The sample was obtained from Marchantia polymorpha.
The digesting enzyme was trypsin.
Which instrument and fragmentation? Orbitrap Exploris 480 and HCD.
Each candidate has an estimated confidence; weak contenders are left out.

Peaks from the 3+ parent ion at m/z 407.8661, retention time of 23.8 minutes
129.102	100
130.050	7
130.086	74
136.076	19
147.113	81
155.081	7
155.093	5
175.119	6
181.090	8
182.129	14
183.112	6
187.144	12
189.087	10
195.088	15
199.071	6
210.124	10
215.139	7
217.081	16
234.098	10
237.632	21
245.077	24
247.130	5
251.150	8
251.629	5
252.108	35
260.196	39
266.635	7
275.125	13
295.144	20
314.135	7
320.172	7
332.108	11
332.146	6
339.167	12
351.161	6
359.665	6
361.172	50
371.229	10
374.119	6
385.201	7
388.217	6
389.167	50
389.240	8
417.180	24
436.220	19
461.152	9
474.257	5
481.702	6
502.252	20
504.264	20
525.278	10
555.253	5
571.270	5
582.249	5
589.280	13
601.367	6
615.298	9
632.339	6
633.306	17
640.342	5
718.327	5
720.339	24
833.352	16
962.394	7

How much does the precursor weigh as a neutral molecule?
Evaluating 3 × (m/z − 1.00728) gives 1220.576 Da.

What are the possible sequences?
  GGHHLSEDELK - confident

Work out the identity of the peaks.
129.102 is y1-H2O+ | 130.086 is y1-NH3+ | 147.113 is y1+ | 189.087 is internal SE-CO | 195.088 is b4++ | 199.071 is internal SE-H2O | 217.081 is internal SE | 234.098 is b3-H2O+ | 245.077 is internal ED | 247.130 is internal HH-CO | 251.150 is internal HL | 251.629 is b5++ | 252.108 is b3+ | 260.196 is y2+ | 275.125 is internal HH | 295.144 is b6++ | 332.108 is internal SED | 332.146 is internal GHH | 359.665 is b7++ | 361.172 is a4+ | 371.229 is y3-H2O+ | 374.119 is internal EDE | 389.167 is b4+ | 389.240 is y3+ | 417.180 is b8++ | 461.152 is internal SEDE | 474.257 is a5+ | 481.702 is b9++ | 502.252 is b5+ | 504.264 is y4+ | 571.270 is b6-H2O+ | 589.280 is b6+ | 615.298 is y5-H2O+ | 633.306 is y5+ | 718.327 is b7+ | 720.339 is y6+ | 833.352 is b8+ | 962.394 is b9+

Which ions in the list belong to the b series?
b3, b4, b5, b6, b7, b8 and b9.

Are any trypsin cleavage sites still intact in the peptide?
Zero.